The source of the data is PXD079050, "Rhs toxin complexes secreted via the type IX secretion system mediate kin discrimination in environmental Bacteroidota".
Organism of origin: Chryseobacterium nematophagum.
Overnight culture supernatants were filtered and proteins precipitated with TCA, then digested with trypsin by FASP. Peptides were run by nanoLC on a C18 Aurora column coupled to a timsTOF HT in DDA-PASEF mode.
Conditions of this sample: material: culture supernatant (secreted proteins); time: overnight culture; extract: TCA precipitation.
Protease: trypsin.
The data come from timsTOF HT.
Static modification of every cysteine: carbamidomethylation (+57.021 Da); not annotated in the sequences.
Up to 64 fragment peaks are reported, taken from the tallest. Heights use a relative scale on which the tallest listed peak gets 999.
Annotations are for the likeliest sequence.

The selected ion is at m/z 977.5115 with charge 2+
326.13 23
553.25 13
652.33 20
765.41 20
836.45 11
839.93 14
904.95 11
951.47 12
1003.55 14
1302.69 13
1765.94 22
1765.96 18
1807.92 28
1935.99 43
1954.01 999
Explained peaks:
y8	1003.55
y11 +LAD	1302.69
y15	1765.94
b3 +MGH	326.13
b5 +IN	553.25
b6 +V	652.33
b7 +L	765.41
b8 +A	836.45
b9 +D	951.47
b15(2+)	839.93
b16 +E	1807.92
parent	1954.01
Top candidate: MGHINVLADSREELLEK
Chance of being right: 0.90
Calculated monoisotopic mass: 1952.9990 Da | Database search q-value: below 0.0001 | Protein match: N5-carboxyaminoimidazole ribonucleotide synthase (purK, A0A3M7LAE3) | Taxon: Chryseobacterium nematophagum | Observed mass: 1953.008 Da